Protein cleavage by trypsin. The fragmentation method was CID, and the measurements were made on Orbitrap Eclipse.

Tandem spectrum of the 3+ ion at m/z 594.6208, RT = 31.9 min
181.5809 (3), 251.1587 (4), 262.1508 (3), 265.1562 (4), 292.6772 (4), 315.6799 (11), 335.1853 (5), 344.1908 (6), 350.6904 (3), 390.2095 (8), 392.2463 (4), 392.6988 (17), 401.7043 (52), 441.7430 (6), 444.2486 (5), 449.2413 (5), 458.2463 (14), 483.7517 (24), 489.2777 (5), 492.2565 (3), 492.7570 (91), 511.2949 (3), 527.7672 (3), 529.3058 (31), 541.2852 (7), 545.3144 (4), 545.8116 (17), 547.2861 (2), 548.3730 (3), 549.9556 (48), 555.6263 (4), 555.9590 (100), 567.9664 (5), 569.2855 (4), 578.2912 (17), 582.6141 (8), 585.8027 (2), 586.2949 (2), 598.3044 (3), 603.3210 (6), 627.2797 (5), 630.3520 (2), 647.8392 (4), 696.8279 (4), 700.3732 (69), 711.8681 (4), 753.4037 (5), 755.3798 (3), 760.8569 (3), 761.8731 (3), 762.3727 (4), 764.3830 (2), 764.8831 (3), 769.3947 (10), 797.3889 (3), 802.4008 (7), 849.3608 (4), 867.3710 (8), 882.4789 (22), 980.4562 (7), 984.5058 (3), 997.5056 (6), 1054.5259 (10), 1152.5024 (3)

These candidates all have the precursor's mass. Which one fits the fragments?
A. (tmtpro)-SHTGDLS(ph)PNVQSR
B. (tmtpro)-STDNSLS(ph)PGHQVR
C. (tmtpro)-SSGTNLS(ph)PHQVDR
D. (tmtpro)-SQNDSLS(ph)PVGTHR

The answer is A, (tmtpro)-SHTGDLS(ph)PNVQSR. b and y ions matched: 21 for A, 1 for B, 1 for C and 1 for D.

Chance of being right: 99%
Marked peaks:
- b7-H3PO4^2, 492.7570
- y6, 700.3732
- b5^2, 401.7043
- b2, 529.3058
- y8-H3PO4, 882.4789
- b5-H2O^2, 392.6988
- y11-H3PO4^2, 578.2912
- b6^2, 458.2463
- b3^2, 315.6799
- y7-H3PO4, 769.3947
- y10-H3PO4, 1054.5259
- y3, 390.2095
- y7, 867.3710
- b5, 802.4008
- y8, 980.4562
- b8-H3PO4^2, 541.2852
- y8-H3PO4^2, 441.7430
- b4^2, 344.1908
- y9-H3PO4, 997.5056
- y5, 603.3210
- y4, 489.2777
- b6-H2O^2, 449.2413
- b4-H2O^2, 335.1853
- y11^2, 627.2797
- b11-H3PO4^2, 711.8681
- b2^2, 265.1562
- b10^2, 696.8279
- b10-H3PO4^2, 647.8392
- y7-H2O, 849.3608
- b1, 392.2463
- b12-H3PO4^2, 755.3798
- y2, 262.1508
- b2-H2O, 511.2949
- b11^2, 760.8569
- y10-H3PO4^2, 527.7672
- b7-H3PO4, 984.5058
- y6^2, 350.6904
- y10, 1152.5024
- b9-H3PO4^2, 598.3044
- y5-NH3, 586.2949
- b3, 630.3520